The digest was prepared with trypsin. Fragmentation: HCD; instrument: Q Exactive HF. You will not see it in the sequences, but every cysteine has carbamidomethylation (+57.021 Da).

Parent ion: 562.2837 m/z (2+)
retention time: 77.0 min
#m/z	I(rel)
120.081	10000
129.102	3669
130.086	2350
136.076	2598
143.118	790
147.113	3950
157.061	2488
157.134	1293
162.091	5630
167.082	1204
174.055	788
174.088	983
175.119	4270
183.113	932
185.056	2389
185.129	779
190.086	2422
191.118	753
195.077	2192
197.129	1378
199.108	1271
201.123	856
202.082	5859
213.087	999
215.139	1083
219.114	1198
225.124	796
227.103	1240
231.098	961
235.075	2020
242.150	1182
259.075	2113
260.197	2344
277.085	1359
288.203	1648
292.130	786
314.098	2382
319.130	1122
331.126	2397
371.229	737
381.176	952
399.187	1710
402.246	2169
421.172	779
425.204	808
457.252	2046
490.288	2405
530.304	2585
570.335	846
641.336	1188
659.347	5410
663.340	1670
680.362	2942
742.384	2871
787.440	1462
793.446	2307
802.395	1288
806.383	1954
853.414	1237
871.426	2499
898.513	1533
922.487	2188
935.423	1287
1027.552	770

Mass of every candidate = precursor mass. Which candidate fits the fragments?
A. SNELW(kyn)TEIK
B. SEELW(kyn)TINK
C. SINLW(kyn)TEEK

SNELW(kyn)TEIK (A). Compare the matched b and y ions: 8 for A, 1 for B and 2 for C.

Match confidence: good, 90%
Assigned peaks: 129.102 y1-H2O, 130.086 y1-NH3, 147.113 y1, 174.088 a2, 185.056 b2-NH3, 202.082 b2, 260.197 y2, 314.098 b3-NH3, 331.126 b3, 371.229 y3-H2O, 421.172 W(kyn)TE internal, 490.288 y4, 663.340 y5-NH3, 680.362 y5, 793.446 y6, 922.487 y7